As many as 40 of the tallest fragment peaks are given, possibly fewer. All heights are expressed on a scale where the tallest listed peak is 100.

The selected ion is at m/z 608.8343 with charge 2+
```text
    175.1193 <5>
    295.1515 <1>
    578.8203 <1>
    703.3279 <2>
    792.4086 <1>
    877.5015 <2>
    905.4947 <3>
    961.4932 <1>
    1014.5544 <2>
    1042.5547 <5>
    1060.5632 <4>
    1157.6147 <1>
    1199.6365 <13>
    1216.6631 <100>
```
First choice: RVLMEYIHR
ID confidence: 0.90
Precursor error: -0.5 ppm
Share of listed intensity explained: 87%
Neutral mass: 1215.654 Da
Residues the ladder does not order: L3-Y6
Fragment matches:
m/z 175.1193: y_1
m/z 295.1515: y_2-NH3
m/z 792.4086: b_6
m/z 877.5015: a_7
m/z 905.4947: b_7
m/z 961.4932: y_7
m/z 1014.5544: a_8
m/z 1042.5547: b_8
m/z 1060.5632: y_8
m/z 1216.6631: prec

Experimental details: Species listed for the study: Spodoptera frugiperda and Trichoplusia ni. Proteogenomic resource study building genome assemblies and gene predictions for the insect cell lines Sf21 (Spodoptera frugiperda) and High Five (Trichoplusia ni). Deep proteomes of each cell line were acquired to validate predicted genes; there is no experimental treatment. Recorded for this sample: strain: High Five; material: cells; extract: tryptic peptides, high pH reversed-phase prefractionated; method: MaxQuant Andromeda peak list, HCD FTMS. The peptides result from digestion with trypsin. The software merged each recognised isotope cluster into one peak at charge 1.